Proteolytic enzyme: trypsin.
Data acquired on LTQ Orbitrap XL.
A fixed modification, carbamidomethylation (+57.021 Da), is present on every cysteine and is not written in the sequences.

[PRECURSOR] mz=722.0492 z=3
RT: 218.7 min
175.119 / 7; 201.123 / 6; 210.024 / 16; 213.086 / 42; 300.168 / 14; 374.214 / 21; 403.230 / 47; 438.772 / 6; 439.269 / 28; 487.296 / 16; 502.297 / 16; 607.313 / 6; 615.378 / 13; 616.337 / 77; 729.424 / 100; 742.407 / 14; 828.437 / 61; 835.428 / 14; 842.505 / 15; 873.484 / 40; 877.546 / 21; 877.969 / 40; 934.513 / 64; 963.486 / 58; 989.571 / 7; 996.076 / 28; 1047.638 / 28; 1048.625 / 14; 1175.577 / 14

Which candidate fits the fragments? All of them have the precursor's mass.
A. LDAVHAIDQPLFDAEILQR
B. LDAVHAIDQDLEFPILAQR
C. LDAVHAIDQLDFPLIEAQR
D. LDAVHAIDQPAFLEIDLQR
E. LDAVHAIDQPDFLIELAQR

Candidate E. Number of matched b and y ions: 5 for A, 6 for B, 7 for C, 4 for D and 11 for E.

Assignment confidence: 99%
Assigned peaks:
175.119  y(1)+
374.214  y(3)+
487.296  y(4)+
616.337  y(5)+
729.424  y(6)+
842.505  y(7)+
989.571  y(8)+
607.313  b(6)+
835.428  b(8)+
963.486  b(9)+
1175.577  b(11)+
201.123  a(2)+
213.086  int. PD